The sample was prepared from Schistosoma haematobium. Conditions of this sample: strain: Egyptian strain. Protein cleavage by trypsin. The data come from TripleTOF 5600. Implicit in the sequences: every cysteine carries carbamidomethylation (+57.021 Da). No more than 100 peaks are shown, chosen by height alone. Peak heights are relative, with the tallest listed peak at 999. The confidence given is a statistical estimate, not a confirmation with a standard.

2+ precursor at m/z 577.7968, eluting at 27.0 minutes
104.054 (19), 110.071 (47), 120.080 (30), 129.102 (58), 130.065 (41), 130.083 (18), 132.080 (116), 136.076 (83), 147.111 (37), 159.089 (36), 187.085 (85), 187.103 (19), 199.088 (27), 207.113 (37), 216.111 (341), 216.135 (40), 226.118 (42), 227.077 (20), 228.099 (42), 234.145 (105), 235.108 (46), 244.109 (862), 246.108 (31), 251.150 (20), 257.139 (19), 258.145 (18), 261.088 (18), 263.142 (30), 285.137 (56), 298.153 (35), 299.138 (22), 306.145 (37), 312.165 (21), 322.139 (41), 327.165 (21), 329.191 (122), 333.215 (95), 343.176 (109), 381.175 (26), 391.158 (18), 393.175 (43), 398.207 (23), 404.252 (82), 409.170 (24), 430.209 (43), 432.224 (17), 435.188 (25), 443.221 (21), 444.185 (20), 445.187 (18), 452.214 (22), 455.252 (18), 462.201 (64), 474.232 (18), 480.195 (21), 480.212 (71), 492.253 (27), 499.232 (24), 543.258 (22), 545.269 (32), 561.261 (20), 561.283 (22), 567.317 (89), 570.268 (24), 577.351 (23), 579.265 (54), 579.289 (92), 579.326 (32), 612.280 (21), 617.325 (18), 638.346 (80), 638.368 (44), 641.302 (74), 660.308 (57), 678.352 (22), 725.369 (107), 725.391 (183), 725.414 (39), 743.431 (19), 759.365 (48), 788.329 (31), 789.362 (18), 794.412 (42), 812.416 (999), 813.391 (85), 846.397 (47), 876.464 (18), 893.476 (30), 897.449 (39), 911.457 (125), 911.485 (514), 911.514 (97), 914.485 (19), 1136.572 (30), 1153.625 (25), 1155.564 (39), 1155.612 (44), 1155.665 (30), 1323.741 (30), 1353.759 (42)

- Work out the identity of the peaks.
  147.111 y1+
234.145 y2+
333.215 y3+
404.252 y4+
567.317 y5+
638.346 y6+
725.391 y7+
812.416 y8+
911.485 y9+
244.109 b2+
343.176 b3+
430.209 b4+
129.102 y1-H2O+
216.135 y2-H2O+
794.412 y8-H2O+
893.476 y9-H2O+
499.232 b5-H2O+
570.268 b6-H2O+
216.111 a2+
207.113 int AY-CO
228.099 int SSA-H2O
235.108 int AY
246.108 int SSA
258.145 int AVS
306.145 int AYA
322.139 int SAY
393.175 int SAYA
409.170 int SSAY
136.076 immonium Y
159.089 immonium W

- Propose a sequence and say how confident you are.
  GWVSSAYAVSK
Match confidence: almost certain, 99%